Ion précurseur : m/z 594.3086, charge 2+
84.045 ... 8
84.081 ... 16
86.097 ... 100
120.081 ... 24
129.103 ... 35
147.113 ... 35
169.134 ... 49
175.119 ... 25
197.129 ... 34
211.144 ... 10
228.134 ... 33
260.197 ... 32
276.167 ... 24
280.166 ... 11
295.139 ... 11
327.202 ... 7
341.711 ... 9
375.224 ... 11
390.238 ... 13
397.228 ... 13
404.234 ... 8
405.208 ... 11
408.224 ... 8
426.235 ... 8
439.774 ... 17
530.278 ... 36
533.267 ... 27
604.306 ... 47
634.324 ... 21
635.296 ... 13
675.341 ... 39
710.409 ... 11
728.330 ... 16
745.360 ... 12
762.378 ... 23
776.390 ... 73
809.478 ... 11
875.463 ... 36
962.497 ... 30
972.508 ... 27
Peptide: AGPSLQMQDLK 0.99
PTMs: none | Chemical formula: C50H86N14O17S | Theoretical neutral mass: 1186.6016 Da | Intensity explained: 43% | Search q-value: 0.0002 | Protein match: Pre-mRNA cleavage complex 2 protein Pcf11 (Pcf11, G3X9Z4) | Organism: Mus musculus
Annotated peaks: imm. Q-NH3 (84.045) | imm. K-NH3 (84.081) | imm. L/I (86.097) | y1-H2O+ (129.103) | y1+ (147.113) | y2+ (260.197) | b4-H2O+ (295.139) | y3+ (375.224) | b5-H2O+ (408.224) | b5+ (426.235) | y9++ (530.278) | y5+ (634.324) | y6-NH3+ (745.360) | y6+ (762.378) | y7+ (875.463) | y8+ (962.497)
Another precursor seems to contribute: VPLEKEIPVTAAQETR, 3+, precursor 594.33. Ions: y1+ (175.119) | b2+ (197.129) | y2+ (276.167) | y3+ (405.208) | y4+ (533.267) | y5+ (604.306) | y6+ (675.341) | y7+ (776.390) | b7+ (809.478) | y9+ (972.508)

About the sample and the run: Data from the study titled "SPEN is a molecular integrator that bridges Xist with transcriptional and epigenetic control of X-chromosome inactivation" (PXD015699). This one is from Mus musculus. Conditions of this sample: material: nuclear extract; extract: GFP-trap immunoprecipitate. The protease used was trypsin. The measurements used Q Exactive HF-X as the mass spectrometer and HCD for fragmentation.